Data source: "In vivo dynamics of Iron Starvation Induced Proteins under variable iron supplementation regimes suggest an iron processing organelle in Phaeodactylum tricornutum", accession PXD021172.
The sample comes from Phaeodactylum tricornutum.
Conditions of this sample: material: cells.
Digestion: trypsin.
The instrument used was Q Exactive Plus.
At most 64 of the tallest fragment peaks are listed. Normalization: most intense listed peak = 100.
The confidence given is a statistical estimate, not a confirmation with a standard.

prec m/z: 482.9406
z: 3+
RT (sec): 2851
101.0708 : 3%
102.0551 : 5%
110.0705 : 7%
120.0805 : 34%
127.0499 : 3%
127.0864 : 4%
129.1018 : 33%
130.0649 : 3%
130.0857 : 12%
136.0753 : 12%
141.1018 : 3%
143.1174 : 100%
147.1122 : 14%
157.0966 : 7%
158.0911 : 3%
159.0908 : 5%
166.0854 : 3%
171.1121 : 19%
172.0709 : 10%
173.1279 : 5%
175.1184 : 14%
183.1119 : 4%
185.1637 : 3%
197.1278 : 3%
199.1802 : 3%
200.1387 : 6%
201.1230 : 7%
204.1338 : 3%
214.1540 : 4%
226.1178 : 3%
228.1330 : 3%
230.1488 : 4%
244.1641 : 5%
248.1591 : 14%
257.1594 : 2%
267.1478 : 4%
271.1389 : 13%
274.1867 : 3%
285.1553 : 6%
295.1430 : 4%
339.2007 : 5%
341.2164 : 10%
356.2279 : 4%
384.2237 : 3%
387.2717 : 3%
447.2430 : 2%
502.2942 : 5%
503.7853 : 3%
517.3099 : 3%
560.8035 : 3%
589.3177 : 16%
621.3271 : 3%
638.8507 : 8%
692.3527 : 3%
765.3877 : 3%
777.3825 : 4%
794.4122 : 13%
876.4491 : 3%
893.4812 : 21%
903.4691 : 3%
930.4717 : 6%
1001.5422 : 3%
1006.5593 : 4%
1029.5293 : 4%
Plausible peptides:
1. GIVGNIVNRFETK | 0.99
PTMs: none
Theoretical neutral mass: 1445.7991 Da
Precursor mass error: +0.6 ppm
Explained intensity: 68%
Bonds covered: 8 of 12
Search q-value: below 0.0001
Stretches of unproven order: G1-I2, N8-E11
Identified fragments: {"143.12": "a2", "120.08": "imm. F", "129.10": "y1-H2O", "893.48": "y7", "171.11": "b2", "589.32": "y10++", "248.16": "y2", "147.11": "y1", "794.41": "y6", "271.14": "int. VGN", "130.09": "y1-NH3", "172.07": "int. GN", "638.85": "y11++", "157.10": "int. VG", "200.14": "int. NI-CO", "285.16": "int. GNI", "102.06": "imm. E", "230.15": "y2-H2O", "777.38": "y6-NH3", "1006.56": "y8", "560.80": "y9++", "503.79": "y8++", "876.45": "y7-NH3", "228.13": "int. NI", "384.22": "int. IVGN", "447.24": "y7++"}